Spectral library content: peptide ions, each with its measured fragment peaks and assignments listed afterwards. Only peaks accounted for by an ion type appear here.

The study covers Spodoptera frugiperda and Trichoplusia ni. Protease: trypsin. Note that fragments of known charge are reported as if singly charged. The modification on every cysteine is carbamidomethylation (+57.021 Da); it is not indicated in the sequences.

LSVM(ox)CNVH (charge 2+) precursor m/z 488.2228
110.07	826	immonium H
156.08	999	y1
173.13	464	a2
183.11	116	b2-H2O
201.12	351	b2
255.15	271	y2
282.18	158	b3-H2O
369.19	130	y3
422.12	130	int(M(ox)CN)
521.18	229	int(VM(ox)CN)
529.22	367	y4
612.26	313	y5-CH4SO
676.25	592	y5
711.33	275	y6-CH4SO
775.32	195	y6
798.36	229	y7-CH4SO
862.35	165	y7
P(correct): 99%

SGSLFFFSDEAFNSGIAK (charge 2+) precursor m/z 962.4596
120.08	999	immonium F
129.10	182	y1-H2O
130.09	92	y1-NH3
145.06	124	b2
147.11	191	y1
200.14	65	y2-H2O
201.12	142	y2-NH3
202.08	71	int(NS)
204.10	72	a3
214.08	404	b3-H2O
218.15	310	y2
232.09	668	b3
233.16	145	int(LF-CO)
235.11	134	int(FS)
240.13	118	int(GSL-H2O)
258.14	117	int(GSL)
261.16	177	int(LF)
267.15	331	int(FF-CO)
295.14	299	int(FF)
317.18	245	a4
327.17	632	b4-H2O
330.18	160	int(SLF-H2O)
345.18	211	b4
348.19	94	int(SLF)
388.25	270	y4
403.14	79	int(SDEA)
464.25	180	a5
474.24	280	b5-H2O
475.29	311	y5
492.25	161	b5
572.31	82	y6-NH3
589.33	411	y6
621.31	110	b6-H2O
736.40	338	y7
807.44	249	y8
936.48	178	y9
1051.50	227	y10
1121.51	65	y11-NH3
1138.54	677	y11
1285.61	654	y12
1432.67	473	y13
1579.75	138	y14
P(correct): 99%

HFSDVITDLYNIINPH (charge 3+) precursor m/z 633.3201
110.07	478	immonium H
120.08	458	immonium F
136.08	977	immonium Y
156.08	855	y1
199.18	78	int(II-CO)
200.14	151	int(NI-CO)
201.12	243	int(DL-CO)
217.08	124	int(TD)
227.18	41	int(II)
228.14	157	int(NI)
229.12	171	int(DL)
235.12	475	y2-H2O
253.13	999	y2
257.14	155	a2
278.11	192	int(YN)
285.13	328	b2
312.16	38	int(ITD-H2O)
330.17	42	int(ITD)
341.22	60	int(NII)
349.16	42	y3-H2O
367.17	147	y3
391.20	73	int(LYN)
400.70	40	b7++
480.26	239	y4
487.19	173	b4
558.27	75	a5
586.26	782	b5
593.34	68	y5
690.35	30	y6-NH3
699.35	285	b6
707.38	91	y6
782.38	164	b7-H2O
897.41	86	b8-H2O
915.42	581	b8
1028.50	161	b9
P(correct): 99%